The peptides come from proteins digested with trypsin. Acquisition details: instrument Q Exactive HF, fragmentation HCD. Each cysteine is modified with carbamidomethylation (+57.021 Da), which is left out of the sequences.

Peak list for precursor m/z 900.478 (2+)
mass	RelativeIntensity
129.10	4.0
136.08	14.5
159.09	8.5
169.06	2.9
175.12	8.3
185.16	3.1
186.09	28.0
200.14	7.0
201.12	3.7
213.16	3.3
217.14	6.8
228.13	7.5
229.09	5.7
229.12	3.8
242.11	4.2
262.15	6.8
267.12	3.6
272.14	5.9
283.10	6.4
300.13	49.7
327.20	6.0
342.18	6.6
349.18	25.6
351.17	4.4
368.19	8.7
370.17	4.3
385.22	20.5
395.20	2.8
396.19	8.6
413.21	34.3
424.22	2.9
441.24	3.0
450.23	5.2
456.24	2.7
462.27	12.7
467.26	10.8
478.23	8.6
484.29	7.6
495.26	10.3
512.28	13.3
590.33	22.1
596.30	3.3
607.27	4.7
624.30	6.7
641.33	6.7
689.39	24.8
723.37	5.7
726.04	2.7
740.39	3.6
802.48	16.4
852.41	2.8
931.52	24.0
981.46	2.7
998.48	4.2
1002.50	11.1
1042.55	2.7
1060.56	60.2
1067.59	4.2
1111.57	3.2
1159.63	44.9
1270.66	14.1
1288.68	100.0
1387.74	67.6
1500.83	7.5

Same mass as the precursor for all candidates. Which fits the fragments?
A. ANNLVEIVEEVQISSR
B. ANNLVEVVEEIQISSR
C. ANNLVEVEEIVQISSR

It is C, ANNLVEVEEIVQISSR. The b and y ions that match come to 16 for A, 16 for B and 21 for C.

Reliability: almost certain
Assigned peaks: 175.12 = y1 +R; 262.15 = y2 +S; 349.18 = y3 +S; 462.27 = y4 +I; 590.33 = y5 +Q; 689.39 = y6 +V; 802.48 = y7 +I; 931.52 = y8 +E; 1060.56 = y9 +E; 1159.63 = y10 +V; 1288.68 = y11 +E; 1387.74 = y12 +V; 1500.83 = y13 +L; 186.09 = b2 +AN; 300.13 = b3 +N; 413.21 = b4 +L; 512.28 = b5 +V; 641.33 = b6 +E; 740.39 = b7 +V; 998.48 = b9 +EE; 1111.57 = b10 +I; 1042.55 = y9-H2O; 1270.66 = y11-H2O; 169.06 = b2-NH3; 283.10 = b3-NH3; 395.20 = b4-H2O; 396.19 = b4-NH3; 495.26 = b5-NH3; 624.30 = b6-NH3; 723.37 = b7-NH3; 852.41 = b8-NH3; 981.46 = b9-NH3; 272.14 = a3; 385.22 = a4; 484.29 = a5; 185.16 = internal LV-CO; 200.14 = internal NL-CO; 201.12 = internal IS; 213.16 = internal LV; 228.13 = internal NL; 229.09 = internal NN; 229.12 = internal VE; 327.20 = internal NLV; 342.18 = internal NNL; 441.24 = internal NNLV; 456.24 = internal NLVE